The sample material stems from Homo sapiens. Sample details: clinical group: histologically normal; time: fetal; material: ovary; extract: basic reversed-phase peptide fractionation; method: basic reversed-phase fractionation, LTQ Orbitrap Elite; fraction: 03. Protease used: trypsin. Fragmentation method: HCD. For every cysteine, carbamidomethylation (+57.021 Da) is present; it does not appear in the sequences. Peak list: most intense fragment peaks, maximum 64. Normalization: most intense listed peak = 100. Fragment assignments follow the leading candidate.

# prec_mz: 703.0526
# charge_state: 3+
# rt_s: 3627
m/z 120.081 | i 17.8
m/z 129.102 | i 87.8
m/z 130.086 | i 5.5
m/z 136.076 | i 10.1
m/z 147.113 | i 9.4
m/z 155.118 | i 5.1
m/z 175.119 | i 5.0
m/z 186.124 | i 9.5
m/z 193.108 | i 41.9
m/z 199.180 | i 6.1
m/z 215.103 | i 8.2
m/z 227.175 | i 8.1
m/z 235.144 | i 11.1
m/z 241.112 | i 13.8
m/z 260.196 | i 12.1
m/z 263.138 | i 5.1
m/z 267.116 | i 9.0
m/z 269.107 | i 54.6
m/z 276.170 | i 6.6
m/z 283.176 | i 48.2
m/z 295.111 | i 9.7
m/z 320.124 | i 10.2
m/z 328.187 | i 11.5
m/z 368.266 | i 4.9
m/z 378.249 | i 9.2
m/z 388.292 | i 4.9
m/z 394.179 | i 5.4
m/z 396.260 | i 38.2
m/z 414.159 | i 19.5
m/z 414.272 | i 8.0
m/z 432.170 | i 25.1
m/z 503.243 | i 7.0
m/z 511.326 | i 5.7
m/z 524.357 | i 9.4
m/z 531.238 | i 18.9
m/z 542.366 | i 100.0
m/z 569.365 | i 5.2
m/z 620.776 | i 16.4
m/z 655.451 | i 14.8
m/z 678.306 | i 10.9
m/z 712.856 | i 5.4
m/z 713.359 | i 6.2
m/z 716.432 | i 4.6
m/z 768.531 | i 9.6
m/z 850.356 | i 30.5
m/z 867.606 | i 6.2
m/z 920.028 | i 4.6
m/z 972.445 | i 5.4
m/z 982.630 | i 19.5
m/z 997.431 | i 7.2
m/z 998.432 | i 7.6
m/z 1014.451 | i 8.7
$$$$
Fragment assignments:
* 120.081 = Imm-F
* 129.102 = y1-H2O
* 130.086 = y1-NH3
* 136.076 = Imm-Y
* 147.113 = y1
* 186.124 = int. GK
* 199.180 = int. LI-CO
* 215.103 = int. DV
* 227.175 = int. LI
* 235.144 = int. YV-CO
* 241.112 = a2
* 260.196 = y2
* 263.138 = int. YV
* 267.116 = int. MY-CO
* 269.107 = b2
* 276.170 = int. FK
* 283.176 = int. PGK
* 295.111 = int. MY
* 320.124 = int. FGD
* 328.187 = int. DVL
* 388.292 = y3
* 394.179 = int. MYV
* 396.260 = int. IPGK
* 414.159 = b3-H2O
* 432.170 = b3
* 503.243 = a4
* 531.238 = b4
* 542.366 = y5
* 620.776 = b10^2
* 655.451 = y6
* 678.306 = b5
* 768.531 = y7
* 850.356 = b7
* 867.606 = y8
* 920.028 = y16^2
* 982.630 = y9
* 997.431 = b8
* 998.432 = b8 isotope
Candidate sequences:
* HMYVFGDFKDVLIPGKLK (0.99)
PTMs: none; Chemical formula: C101H155N23O24S; Precursor mass error: +1.1 ppm; Bonds covered: 14 of 17; Source protein: Endoplasmic reticulum resident protein 44 (ERP44, Q9BS26); Location: 328-345; Taxon: Homo sapiens; Neutral mass: 2106.136 Da